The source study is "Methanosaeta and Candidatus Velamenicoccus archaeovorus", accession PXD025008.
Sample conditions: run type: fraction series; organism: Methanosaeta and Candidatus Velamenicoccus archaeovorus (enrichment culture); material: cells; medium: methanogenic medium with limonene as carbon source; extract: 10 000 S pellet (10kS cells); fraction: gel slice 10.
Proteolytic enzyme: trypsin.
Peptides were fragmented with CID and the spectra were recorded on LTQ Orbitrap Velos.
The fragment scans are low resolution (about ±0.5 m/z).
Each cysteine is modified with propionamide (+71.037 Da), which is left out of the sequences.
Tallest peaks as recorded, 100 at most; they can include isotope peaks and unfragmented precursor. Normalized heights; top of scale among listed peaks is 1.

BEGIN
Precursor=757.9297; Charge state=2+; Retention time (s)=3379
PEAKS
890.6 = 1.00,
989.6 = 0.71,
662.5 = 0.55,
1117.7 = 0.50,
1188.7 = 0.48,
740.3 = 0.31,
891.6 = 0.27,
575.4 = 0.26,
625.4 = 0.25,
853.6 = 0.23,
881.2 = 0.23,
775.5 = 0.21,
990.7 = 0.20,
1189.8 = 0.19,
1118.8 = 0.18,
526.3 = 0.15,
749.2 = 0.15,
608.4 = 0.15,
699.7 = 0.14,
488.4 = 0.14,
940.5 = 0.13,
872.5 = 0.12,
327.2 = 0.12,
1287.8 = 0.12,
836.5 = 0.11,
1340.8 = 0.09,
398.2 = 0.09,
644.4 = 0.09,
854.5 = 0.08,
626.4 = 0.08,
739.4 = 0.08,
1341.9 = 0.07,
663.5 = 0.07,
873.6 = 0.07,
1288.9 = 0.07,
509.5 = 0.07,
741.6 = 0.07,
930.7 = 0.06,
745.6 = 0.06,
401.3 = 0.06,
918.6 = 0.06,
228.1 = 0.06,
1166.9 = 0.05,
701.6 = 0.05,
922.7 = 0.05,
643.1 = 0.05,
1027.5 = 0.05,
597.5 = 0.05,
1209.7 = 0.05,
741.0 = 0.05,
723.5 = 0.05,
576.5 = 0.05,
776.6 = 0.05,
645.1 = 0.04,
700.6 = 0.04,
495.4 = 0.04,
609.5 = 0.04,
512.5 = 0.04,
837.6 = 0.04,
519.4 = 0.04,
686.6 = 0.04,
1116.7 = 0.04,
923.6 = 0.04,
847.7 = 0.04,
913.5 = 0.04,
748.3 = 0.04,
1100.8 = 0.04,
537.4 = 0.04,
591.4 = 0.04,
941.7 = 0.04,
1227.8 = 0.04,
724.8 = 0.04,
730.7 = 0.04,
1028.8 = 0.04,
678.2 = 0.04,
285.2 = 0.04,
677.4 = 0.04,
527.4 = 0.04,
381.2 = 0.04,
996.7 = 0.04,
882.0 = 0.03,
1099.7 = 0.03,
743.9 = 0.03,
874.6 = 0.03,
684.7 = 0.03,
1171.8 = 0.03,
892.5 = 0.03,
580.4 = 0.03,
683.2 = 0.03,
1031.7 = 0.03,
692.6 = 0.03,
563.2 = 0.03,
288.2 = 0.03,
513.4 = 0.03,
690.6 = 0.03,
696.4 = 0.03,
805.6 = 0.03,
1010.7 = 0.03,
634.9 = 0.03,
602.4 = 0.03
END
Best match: INVAQVDISSSLIR (confident, 99%)
PTMs: none; Monoisotopic mass: 1513.8464 Da; Error: -1.0 ppm; Share of listed intensity explained: 77%; Backbone bonds with an ion: 12 of 13; Measured neutral mass: 1513.845 Da; Order taken from the database: I1-N2
Annotated peaks:
288.2 → y2
401.3 → y3
488.4 → y4
575.4 → y5
662.5 → y6
775.5 → y7
890.6 → y8
989.6 → y9
495.4 → y9(2+)
1117.7 → y10
1188.7 → y11
1287.8 → y12
228.1 → b2
327.2 → b3
398.2 → b4
526.3 → b5
625.4 → b6
740.3 → b7
853.6 → b8
940.5 → b9
1027.5 → b10
1227.8 → b12
1340.8 → b13
872.5 → y8-H2O
1099.7 → y10-H2O
381.2 → b4-NH3
608.4 → b6-NH3
723.5 → b7-NH3
836.5 → b8-NH3
1010.7 → b10-NH3
1209.7 → b12-H2O
597.5 → a6
644.4 → y12(2+) or y6-H2O
749.2 → prec-H2O(2+)
527.4 → b5 isotope
576.5 → y5 isotope
609.5 → b6-NH3 isotope
626.4 → b6 isotope
663.5 → y6 isotope
776.6 → y7 isotope
837.6 → b8-NH3 isotope
854.5 → b8 isotope
873.6 → y8-H2O isotope
891.6 → y8 isotope
941.7 → b9 isotope
990.7 → y9 isotope
1118.8 → y10 isotope
1189.8 → y11 isotope
1288.9 → y12 isotope
1341.9 → b13 isotope